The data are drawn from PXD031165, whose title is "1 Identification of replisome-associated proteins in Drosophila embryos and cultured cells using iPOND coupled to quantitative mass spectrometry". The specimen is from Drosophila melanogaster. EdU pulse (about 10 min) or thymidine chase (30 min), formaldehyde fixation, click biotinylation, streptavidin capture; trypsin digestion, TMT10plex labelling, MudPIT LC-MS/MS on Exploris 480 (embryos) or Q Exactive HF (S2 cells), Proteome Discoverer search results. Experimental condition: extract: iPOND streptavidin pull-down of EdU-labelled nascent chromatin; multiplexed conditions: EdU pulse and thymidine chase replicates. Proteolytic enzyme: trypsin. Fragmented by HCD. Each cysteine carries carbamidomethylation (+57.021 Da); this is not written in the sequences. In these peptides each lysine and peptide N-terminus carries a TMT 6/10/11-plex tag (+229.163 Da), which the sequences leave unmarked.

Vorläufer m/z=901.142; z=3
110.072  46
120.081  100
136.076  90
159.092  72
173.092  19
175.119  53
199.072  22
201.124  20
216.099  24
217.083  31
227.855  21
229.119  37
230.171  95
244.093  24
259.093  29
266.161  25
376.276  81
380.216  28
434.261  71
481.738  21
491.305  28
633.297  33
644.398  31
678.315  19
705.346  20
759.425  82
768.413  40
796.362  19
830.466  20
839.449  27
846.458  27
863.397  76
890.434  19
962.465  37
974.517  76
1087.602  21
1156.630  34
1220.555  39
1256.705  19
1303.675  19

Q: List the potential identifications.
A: GFPLDSQISELLDFAANYDK
Estimated confidence: confident

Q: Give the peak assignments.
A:
- 120.081: imm F
- 230.171: intact tag
- 136.076: imm Y
- 759.425: b5
- 376.276: y1
- 974.517: b7
- 434.261: b2
- 768.413: y4
- 229.119: int. LD
- 1156.630: b9-18
- 217.083: int. SE
- 644.398: b4
- 491.305: y2
- 839.449: y5
- 846.458: b6
- 216.099: int. SQ
- 199.072: int. SE-18
- 1087.602: b8
- 201.124: int. IS
- 1303.675: b10

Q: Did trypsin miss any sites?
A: There are none.

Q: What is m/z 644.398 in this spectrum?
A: m/z 644.398 is identified as b4, representing the first 4 residues (GFPL), charge 1+.

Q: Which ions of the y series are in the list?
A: y1, y2, y4 and y5.